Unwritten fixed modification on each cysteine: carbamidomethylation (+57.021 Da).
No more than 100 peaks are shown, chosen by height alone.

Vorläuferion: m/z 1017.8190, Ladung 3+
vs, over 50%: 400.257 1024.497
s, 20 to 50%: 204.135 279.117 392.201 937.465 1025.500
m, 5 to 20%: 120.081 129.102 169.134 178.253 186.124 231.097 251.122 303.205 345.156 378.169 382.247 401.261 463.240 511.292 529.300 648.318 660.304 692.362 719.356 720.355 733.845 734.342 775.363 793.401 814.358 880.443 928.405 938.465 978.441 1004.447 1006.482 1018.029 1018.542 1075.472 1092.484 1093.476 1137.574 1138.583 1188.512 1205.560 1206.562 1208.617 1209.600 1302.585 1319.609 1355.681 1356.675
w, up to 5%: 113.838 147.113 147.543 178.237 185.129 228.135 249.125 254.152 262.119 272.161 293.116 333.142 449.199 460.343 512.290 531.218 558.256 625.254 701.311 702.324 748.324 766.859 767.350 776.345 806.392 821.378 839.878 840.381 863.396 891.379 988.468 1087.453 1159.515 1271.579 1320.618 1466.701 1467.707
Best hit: MFIAGQASGDNINFTEFAISGSTYEPVGK
Reliability: confident, 99%
Runners-up: none found
Molecular formula: C136H203N33O45S
Backbone bonds with an ion: 22 of 28
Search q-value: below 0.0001
Source protein: Calcium-transporting ATPase (sca-1, G5EEK8)
Taxon: Caenorhabditis elegans
Assignments:
120.081  imm. F
129.102  y(1)-H2O
147.113  y(1)
185.129  internal IA
186.124  y(2)-H2O
204.135  y(2)
228.135  internal NI
231.097  internal TE
249.125  internal FT
251.122  a(2)
254.152  internal PVG
262.119  internal NF
272.161  internal AIS
279.117  b(2)
293.116  internal YE
303.205  y(3)
333.142  internal SGST
378.169  internal FTE
382.247  y(4)-H2O
392.201  b(3)
400.257  y(4)
401.261  y(4) 13C
463.240  b(4)
511.292  y(5)-H2O
529.300  y(5)
648.318  b(6)
692.362  y(6)
702.324  b(7)-NH3
719.356  b(7)
720.355  b(7) 13C
806.392  b(8)
880.443  y(8)
937.465  y(9)
938.465  y(9) 13C
978.441  b(10)
1006.482  y(10)-H2O
1024.497  y(10)
1025.500  y(10) 13C
1092.484  b(11)
1137.574  y(11)
1138.583  y(11) 13C
1205.560  b(12)
1206.562  b(12) 13C
1208.617  y(12)
1302.585  b(13)-NH3
1319.609  b(13)
1320.618  b(13) 13C
1355.681  y(13)
1356.675  y(13) 13C
1467.707  y(14)-NH3

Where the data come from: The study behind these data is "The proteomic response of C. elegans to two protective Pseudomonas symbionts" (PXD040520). Sample: Caenorhabditis elegans. Sample details: material: whole body; genotype: wild type; treatment: Pseudomonas lurida MYb11; time: 12 h post L4 (young adult); medium: peptone-free medium plates. Digestion protease: trypsin. Instrument: Orbitrap Fusion Lumos (fragmentation by HCD).